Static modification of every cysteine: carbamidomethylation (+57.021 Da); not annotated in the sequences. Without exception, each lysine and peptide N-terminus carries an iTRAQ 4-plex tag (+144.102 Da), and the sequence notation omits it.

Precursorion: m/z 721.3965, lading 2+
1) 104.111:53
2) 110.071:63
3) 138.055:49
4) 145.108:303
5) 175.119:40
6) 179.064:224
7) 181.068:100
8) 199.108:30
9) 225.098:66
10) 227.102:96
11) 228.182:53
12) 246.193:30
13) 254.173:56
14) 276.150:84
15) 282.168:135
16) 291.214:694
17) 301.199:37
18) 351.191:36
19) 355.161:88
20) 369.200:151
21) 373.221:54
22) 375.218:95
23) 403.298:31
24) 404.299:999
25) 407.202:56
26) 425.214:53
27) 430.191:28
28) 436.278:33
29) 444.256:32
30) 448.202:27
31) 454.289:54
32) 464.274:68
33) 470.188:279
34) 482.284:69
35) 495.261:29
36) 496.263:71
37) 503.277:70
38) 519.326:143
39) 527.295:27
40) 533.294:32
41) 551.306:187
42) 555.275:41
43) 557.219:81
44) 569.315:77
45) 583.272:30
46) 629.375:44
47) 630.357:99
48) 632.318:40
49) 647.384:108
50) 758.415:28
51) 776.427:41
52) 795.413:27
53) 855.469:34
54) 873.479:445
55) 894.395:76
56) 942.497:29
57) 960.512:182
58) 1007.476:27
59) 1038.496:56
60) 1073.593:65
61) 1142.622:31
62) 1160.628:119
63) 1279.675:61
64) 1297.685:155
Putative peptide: HSLSPEQDIK (confidence 99%)
Mods: only the fixed ones; Formula: C57[13C]6H104N16[15N]2O20; Calculated monoisotopic mass: 1440.7816 Da; Share of listed intensity explained: 72%; Observed mass: 1440.778 Da
Interpreted peaks:
| m/z | ion |
|---|---|
| 291.214 | y_1 |
| 404.299 | y_2 |
| 519.326 | y_3 |
| 647.384 | y_4 |
| 776.427 | y_5 |
| 873.479 | y_6 |
| 960.512 | y_7 |
| 1073.593 | y_8 |
| 1160.628 | y_9 |
| 282.168 | b_1 |
| 369.200 | b_2 |
| 482.284 | b_3 |
| 569.315 | b_4 |
| 795.413 | b_6 |
| 1038.496 | b_8 |
| 629.375 | y_4-H2O |
| 630.357 | y_4-NH3 |
| 758.415 | y_5-H2O |
| 855.469 | y_6-H2O |
| 942.497 | y_7-H2O |
| 1142.622 | y_9-H2O |
| 351.191 | b_2-H2O |
| 464.274 | b_3-H2O |
| 551.306 | b_4-H2O |
| 254.173 | a_1 |
| 454.289 | a_3 |
| 199.108 | internal PE-CO |
| 227.102 | internal PE |
| 355.161 | internal PEQ |
| 470.188 | internal PEQD |
| 583.272 | internal PEQDI |
| 110.071 | Imm-H |
| 145.108 | whole tag |

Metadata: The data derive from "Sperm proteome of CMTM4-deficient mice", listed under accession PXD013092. The sample derives from Mus musculus. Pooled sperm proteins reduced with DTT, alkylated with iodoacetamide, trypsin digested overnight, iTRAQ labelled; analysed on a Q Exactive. Recorded for this sample: material: sperm; itraq mix: Cmtm4 knockout and wild type. enzyme=trypsin. Spectrometer: Q Exactive.